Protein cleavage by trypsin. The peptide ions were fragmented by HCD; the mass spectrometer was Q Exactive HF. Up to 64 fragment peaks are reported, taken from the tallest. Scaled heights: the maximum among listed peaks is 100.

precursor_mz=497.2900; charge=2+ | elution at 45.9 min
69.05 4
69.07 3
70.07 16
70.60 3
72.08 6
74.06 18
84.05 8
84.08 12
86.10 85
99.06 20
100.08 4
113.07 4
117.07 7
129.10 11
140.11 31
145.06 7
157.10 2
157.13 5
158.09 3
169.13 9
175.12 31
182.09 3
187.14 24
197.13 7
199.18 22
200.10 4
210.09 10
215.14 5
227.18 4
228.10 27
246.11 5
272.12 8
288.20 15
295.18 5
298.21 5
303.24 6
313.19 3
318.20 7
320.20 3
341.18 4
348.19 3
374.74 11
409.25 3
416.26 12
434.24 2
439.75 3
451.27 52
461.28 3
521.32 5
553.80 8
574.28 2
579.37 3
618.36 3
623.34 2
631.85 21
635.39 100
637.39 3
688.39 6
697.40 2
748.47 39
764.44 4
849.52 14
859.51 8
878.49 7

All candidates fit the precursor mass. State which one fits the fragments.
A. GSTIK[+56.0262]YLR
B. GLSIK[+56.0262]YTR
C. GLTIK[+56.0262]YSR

GSTIK[+56.0262]YLR, option A. The b and y ion matches total 10 for A, 1 for B and 1 for C.

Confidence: fairly confident
Annotated peaks: 175.12: y1 +R, 288.20: y2 +L, 451.27: y3 +Y, 635.39: y4 +K[+56.0262], 318.20: y4 2+, 748.47: y5 +I, 374.74: y5 2+, 849.52: y6 +T, 145.06: b2 +GS, 246.11: b3 +T, 158.09: y1-NH3, 434.24: y3-NH3, 618.36: y4-NH3, 416.26: y6-H2O 2+, 228.10: b3-H2O, 341.18: b4-H2O, 117.07: a2, 187.14: int(TI-CO), 197.13: int(TI-H2O), 215.14: int(TI), 298.21: int(IK[+56.0262]), 320.20: int(K[+56.0262]Y-CO), 348.19: int(K[+56.0262]Y), 461.28: int(IK[+56.0262]Y), 74.06: Imm-T, 86.10: Imm-L/I